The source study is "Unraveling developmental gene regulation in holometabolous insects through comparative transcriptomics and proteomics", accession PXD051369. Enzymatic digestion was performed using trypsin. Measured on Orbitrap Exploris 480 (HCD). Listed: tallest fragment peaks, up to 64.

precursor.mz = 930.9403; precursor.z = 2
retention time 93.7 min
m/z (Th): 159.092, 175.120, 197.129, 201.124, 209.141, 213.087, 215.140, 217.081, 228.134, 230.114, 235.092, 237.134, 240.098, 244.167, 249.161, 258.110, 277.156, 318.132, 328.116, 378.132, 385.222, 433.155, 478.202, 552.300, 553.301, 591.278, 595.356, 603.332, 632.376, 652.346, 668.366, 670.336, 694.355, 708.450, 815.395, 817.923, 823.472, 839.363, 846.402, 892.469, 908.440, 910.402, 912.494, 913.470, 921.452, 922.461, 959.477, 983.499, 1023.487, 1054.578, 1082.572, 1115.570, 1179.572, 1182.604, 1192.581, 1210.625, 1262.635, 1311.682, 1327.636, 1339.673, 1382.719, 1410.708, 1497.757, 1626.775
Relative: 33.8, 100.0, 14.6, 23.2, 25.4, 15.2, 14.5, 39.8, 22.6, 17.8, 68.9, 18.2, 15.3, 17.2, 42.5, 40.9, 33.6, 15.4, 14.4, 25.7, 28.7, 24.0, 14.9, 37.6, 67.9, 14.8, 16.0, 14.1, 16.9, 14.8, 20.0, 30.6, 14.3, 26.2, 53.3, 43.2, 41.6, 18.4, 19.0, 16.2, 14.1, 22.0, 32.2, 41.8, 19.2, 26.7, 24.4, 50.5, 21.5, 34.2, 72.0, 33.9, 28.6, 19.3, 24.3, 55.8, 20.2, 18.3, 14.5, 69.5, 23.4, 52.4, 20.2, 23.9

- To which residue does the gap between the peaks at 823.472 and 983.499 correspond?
  Delta = 160.027; match: cysteine (C) with carbamidomethylation (residue mass 160.031).

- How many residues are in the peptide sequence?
  16 residues long.

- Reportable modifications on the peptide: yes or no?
  Modified: yes (carbamidomethylation on C8).

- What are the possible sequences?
  - DIRPILDC(cam)VQEASETD (almost certain)

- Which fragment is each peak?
  a2: 201.12
y2-H2O: 217.08
y2: 235.09
int. SET: 318.13
b3: 385.22
y4-H2O: 433.16
b5: 595.36
b11^2+: 670.34
b6: 708.45
b7: 823.47
b8: 983.50
a9: 1054.58
b9: 1082.57
b10: 1210.63
a11: 1311.68
b11: 1339.67
a12: 1382.72
b12: 1410.71
b13: 1497.76
b14: 1626.78

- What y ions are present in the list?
  y2.

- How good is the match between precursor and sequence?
  Calculated m/z 930.9358 implies an error of +4.8 ppm.

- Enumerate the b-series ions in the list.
  b3, b5, b6, b7, b8, b9, b10, b11, b12, b13 and b14.